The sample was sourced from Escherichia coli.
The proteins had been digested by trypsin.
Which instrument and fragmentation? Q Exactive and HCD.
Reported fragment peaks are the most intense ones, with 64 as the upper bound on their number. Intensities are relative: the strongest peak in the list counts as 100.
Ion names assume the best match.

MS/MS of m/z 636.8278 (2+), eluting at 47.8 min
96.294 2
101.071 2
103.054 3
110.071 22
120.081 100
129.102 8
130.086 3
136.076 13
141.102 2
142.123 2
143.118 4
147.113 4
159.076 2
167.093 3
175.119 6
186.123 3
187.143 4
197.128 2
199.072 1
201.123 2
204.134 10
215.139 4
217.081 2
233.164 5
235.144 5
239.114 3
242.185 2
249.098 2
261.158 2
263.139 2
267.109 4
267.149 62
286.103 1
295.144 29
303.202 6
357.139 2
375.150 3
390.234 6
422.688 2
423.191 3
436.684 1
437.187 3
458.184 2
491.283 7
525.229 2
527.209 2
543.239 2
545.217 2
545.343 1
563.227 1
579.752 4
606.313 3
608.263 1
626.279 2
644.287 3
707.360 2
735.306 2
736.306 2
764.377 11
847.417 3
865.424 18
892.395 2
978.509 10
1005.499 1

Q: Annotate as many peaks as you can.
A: immonium F (120.081) | y1-H2O (129.102) | y1-NH3 (130.086) | y1 (147.113) | int TG (159.076) | y2-H2O (186.123) | int IT-CO (187.143) | int IT-H2O (197.128) | int TD-H2O (199.072) | y2 (204.134) | int IT (215.139) | int TD (217.081) | int FI-CO (233.164) | int FI (261.158) | a2 (267.149) | b2 (295.144) | y3 (303.202) | int TGTD (375.150) | y4 (390.234) | y5 (491.283) | y6 (606.313) | y7 (707.360) | y8 (764.377) | y9-H2O (847.417) | y9 (865.424) | y10 (978.509)

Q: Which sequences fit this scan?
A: FFITGTDTSVGK (99%)